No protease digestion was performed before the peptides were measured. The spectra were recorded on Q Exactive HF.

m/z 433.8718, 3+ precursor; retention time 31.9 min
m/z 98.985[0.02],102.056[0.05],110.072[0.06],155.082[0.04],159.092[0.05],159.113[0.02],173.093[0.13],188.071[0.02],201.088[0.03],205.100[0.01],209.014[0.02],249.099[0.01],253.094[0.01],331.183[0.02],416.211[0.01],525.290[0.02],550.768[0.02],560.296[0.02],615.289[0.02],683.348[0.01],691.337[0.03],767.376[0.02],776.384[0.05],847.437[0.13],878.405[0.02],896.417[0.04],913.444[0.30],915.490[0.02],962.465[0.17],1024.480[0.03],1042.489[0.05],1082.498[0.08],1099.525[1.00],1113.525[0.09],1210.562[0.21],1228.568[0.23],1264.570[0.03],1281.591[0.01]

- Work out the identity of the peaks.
  m/z 205.10: y1
m/z 560.30: y4
m/z 691.34: y5
m/z 847.44: y6
m/z 962.47: y7
m/z 1099.53: y8
m/z 1228.57: y9
m/z 201.09: b2
m/z 1082.50: y8-17
m/z 1210.56: y9-18
m/z 173.09: a2
m/z 253.09: HD internal
m/z 102.06: E immonium
m/z 110.07: H immonium
m/z 159.09: W immonium

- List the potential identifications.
  AEHDRMARQW, probability 99%

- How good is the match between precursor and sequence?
  Against the calculated m/z of 433.8719, the error is -0.2 ppm.

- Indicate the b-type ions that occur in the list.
  b2.

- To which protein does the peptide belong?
  Ubiquitin-conjugating enzyme E2 E1 (UBE2E1, P51965), residues 178 to 187 (other genes whose proteins hold it: 1).